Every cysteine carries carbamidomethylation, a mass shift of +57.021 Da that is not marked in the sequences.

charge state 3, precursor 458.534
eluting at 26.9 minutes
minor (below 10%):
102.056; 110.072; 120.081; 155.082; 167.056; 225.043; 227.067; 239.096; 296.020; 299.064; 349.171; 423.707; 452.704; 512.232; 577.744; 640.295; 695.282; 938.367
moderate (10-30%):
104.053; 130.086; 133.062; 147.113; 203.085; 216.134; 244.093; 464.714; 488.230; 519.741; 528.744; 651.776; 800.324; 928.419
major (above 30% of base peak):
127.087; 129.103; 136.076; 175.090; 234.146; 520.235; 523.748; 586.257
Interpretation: AMDQKCQYDSK
How sure: 99%
Competing matches: none
Mods: only the fixed ones; Calculated mass: 1372.5751 Da; From protein: Cathepsin S (CTSS, P25774); Position in protein: 208-218; Protein's organism: Homo sapiens; Neutral mass: 1372.580 Da; Residues the ladder does not order: none
Fragment matches:
  147.113 y1
  234.146 y2
  349.171 y3
  175.090 y3^2
  512.232 y4
  640.295 y5
  800.324 y6
  928.419 y7
  464.714 y7^2
  528.744 y8^2
  586.257 y9^2
  651.776 y10^2
  203.085 b2
  129.103 y1-H2O
  130.086 y1-NH3
  216.134 y2-H2O
  519.741 y8-H2O^2
  520.235 y8-NH3^2
  577.744 y9-NH3^2
  244.093 internal-DQ
  104.053 immonium M
  136.076 immonium Y

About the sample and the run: Organism: Homo sapiens. The sample: material: colorectal tissue, microdissected cells (FFPE); clinical group: adenoma. Proteins were cut into peptides with trypsin. Fragmentation mode: HCD.